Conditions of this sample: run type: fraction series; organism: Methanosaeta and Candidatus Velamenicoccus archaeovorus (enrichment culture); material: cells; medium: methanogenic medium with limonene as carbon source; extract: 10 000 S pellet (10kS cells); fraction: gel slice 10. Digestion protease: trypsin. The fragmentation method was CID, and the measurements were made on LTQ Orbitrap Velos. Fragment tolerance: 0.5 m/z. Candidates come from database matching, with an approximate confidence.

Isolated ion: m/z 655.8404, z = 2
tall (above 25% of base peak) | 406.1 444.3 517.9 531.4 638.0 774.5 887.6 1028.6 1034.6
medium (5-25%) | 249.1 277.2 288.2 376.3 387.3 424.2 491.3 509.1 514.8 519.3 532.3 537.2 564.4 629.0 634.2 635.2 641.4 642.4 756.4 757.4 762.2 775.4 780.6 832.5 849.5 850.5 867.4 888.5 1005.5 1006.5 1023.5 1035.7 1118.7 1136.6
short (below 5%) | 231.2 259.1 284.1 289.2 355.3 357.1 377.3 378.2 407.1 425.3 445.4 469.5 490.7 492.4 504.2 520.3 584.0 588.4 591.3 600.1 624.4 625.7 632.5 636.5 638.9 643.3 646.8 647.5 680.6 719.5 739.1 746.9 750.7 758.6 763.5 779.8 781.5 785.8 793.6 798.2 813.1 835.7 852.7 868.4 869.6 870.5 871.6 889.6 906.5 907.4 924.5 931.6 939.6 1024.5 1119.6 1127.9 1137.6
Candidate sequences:
  EFFLDQSGVIR (99%)
Mods: none
Calculated mass: 1309.6667 Da
Precursor error: -0.3 ppm
Share of listed intensity explained: 70%
Bonds covered: 8 of 10
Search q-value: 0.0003
Precursor neutral mass: 1309.666 Da
Assignments: 249.1 = a2 | 259.1 = b2-H2O | 277.2 = b2 | 288.2 = y2 | 387.3 = y3 | 406.1 = b3-H2O | 407.1 = b3-H2O isotope | 424.2 = b3 | 425.3 = b3 isotope | 444.3 = y4 | 445.4 = y4 isotope | 517.9 = y9++ | 519.3 = b4-H2O | 520.3 = b4-H2O isotope | 531.4 = y5 | 532.3 = y5 isotope | 537.2 = b4 | 634.2 = b5-H2O | 635.2 = b5-H2O isotope | 641.4 = y6-H2O | 642.4 = y6-NH3 | 643.3 = y6-NH3 isotope | 756.4 = y7-H2O | 757.4 = y7-NH3 | 774.5 = y7 | 775.4 = y7 isotope | 849.5 = b7-H2O | 867.4 = b7 | 868.4 = b7 isotope | 869.6 = y8-H2O | 887.6 = y8 | 888.5 = y8 isotope | 906.5 = b8-H2O | 924.5 = b8 | 1005.5 = b9-H2O | 1023.5 = b9 | 1024.5 = b9 isotope | 1034.6 = y9 | 1035.7 = y9 isotope | 1118.7 = b10-H2O | 1136.6 = b10 | 1137.6 = b10 isotope